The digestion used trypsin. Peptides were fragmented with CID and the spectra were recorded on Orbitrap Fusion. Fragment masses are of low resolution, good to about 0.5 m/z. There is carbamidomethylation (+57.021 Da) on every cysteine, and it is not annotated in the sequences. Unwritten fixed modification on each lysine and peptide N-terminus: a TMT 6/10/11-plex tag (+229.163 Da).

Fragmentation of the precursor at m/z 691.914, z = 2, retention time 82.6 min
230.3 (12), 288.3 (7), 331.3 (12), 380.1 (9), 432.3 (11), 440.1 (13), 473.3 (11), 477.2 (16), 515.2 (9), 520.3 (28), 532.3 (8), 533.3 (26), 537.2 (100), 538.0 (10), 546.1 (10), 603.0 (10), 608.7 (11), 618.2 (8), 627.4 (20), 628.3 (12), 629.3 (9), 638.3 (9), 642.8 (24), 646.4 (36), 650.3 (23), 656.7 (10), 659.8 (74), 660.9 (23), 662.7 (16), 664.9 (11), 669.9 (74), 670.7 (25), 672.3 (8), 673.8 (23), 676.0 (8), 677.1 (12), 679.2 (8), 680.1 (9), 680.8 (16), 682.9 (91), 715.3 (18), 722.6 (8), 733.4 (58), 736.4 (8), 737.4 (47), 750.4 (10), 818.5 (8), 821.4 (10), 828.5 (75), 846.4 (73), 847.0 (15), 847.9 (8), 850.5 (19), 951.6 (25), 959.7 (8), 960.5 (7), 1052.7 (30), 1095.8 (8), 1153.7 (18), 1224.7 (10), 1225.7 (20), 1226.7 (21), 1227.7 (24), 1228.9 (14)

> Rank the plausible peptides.
TTTISLPPPAR
Match confidence: very high, 99%

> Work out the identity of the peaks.
- b1, 331.3
- b2, 432.3
- y4, 440.1
- b3-H2O, 515.2
- y5-NH3, 520.3
- b3, 533.3
- y5, 537.2
- a4, 618.2
- b4, 646.4
- y6, 650.3
- parent-H2O(2+), 682.9
- b5-H2O, 715.3
- b5, 733.4
- y7, 737.4
- a6, 818.5
- b6-H2O, 828.5
- b6, 846.4
- y8, 850.5
- y9, 951.6
- y10, 1052.7

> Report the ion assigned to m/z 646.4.
The peak at m/z 646.4 is b4: the first 4 residues (TTTI), charge 1+.